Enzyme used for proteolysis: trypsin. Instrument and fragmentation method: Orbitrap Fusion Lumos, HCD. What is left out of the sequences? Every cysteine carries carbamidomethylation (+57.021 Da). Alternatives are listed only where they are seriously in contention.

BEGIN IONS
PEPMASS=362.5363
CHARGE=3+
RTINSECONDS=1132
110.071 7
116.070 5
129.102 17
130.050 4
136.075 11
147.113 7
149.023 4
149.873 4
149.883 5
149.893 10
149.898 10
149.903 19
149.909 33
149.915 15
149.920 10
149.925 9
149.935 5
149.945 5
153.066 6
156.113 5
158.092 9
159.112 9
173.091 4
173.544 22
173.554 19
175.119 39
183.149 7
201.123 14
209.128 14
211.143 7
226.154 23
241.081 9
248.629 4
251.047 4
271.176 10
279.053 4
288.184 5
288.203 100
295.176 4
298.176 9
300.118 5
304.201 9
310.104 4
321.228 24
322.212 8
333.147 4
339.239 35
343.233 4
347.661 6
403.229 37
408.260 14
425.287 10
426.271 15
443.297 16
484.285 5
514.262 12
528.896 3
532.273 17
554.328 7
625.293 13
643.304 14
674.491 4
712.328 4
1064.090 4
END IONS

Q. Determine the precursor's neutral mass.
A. Computed: 1084.587 Da. Method: (m/z − 1.00728) × 3.

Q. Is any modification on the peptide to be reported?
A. No modifications to list.

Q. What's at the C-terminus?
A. Residue: arginine (R).

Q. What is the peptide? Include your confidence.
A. KPLSQEDLR
Estimated confidence: 0.99
Lower-ranked matches: none in contention

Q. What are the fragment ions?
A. 175.119 y1, 288.203 y2, 403.229 y3, 532.273 y4, 226.154 b2, 339.239 b3, 426.271 b4, 554.328 b5, 158.092 y1-NH3, 271.176 y2-NH3, 514.262 y4-H2O, 643.304 y5-NH3, 209.128 b2-NH3, 321.228 b3-H2O, 322.212 b3-NH3, 408.260 b4-H2O, 183.149 internal PL-CO, 201.123 internal LS, 211.143 internal PL, 298.176 internal PLS

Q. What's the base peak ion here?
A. At m/z 288.203: y2, corresponding to the last 2 residues (LR), charge 1+.